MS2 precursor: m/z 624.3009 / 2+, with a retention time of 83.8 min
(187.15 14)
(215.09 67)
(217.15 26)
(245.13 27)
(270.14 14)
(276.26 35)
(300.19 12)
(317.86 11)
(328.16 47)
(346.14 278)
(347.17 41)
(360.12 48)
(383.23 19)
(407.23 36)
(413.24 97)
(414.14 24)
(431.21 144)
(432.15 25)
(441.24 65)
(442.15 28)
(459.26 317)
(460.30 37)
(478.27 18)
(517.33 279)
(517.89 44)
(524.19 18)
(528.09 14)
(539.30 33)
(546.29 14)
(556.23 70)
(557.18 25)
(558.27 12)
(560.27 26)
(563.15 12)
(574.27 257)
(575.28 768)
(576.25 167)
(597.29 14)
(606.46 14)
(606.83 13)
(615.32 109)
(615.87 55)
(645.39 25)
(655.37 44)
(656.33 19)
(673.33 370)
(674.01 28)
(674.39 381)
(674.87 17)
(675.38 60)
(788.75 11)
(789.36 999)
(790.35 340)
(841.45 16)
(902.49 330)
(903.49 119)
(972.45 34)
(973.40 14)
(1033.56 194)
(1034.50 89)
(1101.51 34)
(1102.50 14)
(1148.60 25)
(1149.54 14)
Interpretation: VDMLDVPAMEK, 0.99
Molecular formula: C53H90N12O18S2
Precursor error: -5.2 ppm
Matched intensity: 88%
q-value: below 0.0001
Source protein: UDP-glucose 4-epimerase (AB1Y20_008199, A0AB34IWI2)
Taxon: Prymnesium parvum
Neutral mass: 1246.587 Da
Annotation:
187.15 a2
215.09 b2
276.26 y2
328.16 b3-H2O
346.14 b3
407.23 y3
431.21 a4
441.24 b4-H2O
459.26 b4
478.27 y4
517.33 y9^2
556.23 b5-H2O
557.18 b5-H2O isotope
574.27 b5
575.28 y5
576.25 y5 isotope
615.32 p-H2O^2
645.39 a6
655.37 b6-H2O
673.33 b6
674.39 y6
789.36 y7
790.35 y7 isotope
841.45 b8
902.49 y8
903.49 y8 isotope
972.45 b9
973.40 b9 isotope
1033.56 y9
1034.50 y9 isotope
1101.51 b10
1102.50 b10 isotope
1148.60 y10
1149.54 y10 isotope

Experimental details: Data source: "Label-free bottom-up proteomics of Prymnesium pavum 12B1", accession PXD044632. organism=Prymnesium parvum. Sample details: strain: 12B1; material: lyophilized cell pellet; extract: tryptic peptides (urea/SDS lysate). Digestion: trypsin. MS2 spectra: CID, acquired on Orbitrap Fusion. MS2 resolution: low (0.5 m/z tolerance).